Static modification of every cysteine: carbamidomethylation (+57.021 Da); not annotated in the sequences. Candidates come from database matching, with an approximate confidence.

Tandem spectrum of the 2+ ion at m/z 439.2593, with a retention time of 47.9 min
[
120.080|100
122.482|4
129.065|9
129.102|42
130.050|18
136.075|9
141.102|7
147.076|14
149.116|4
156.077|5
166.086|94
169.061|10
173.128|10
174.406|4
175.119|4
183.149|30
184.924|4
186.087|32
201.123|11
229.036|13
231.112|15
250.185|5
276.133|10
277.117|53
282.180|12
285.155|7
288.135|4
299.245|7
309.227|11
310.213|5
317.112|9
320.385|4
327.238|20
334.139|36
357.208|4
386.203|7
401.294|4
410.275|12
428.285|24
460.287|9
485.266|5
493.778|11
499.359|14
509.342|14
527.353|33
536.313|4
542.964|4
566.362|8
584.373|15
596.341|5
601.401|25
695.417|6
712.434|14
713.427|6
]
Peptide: KVVTVGQF
Reliability: secure
Mass error: -3.3 ppm | Bonds covered: 5 of 7 | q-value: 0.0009 | Source protein: Vacuolar protein sorting-associated protein 29 (VPS29, Q9UBQ0) | Residues: 73-80 | Organism: Homo sapiens | Precursor neutral mass: 876.504 Da | Order not fixed by the main ion series: K1-V3
Fragment ions: immonium F (120.080), y1 (166.086), internal-VT-CO (173.128), internal-GQ (186.087), internal-VT (201.123), y2-H2O (276.133), y2-NH3 (277.117), internal-VGQ (285.155), a3 (299.245), b3-H2O (309.227), b3-NH3 (310.213), b3 (327.238), y3-NH3 (334.139), internal-TVGQ (386.203), b4-H2O (410.275), b4 (428.285), a5 (499.359), b5-H2O (509.342), b5 (527.353), b6-H2O (566.362), b6 (584.373), b7 (712.434)

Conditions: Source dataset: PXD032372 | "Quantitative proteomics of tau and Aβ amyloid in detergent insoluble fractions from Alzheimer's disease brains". This one is from Homo sapiens. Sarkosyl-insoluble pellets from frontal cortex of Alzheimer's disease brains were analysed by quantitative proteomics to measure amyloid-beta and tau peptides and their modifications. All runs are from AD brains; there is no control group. Sample conditions: material: frontal cortex; clinical group: Alzheimer's disease. The proteins were cleaved with Lys-N. Which instrument and fragmentation? Orbitrap Eclipse and HCD.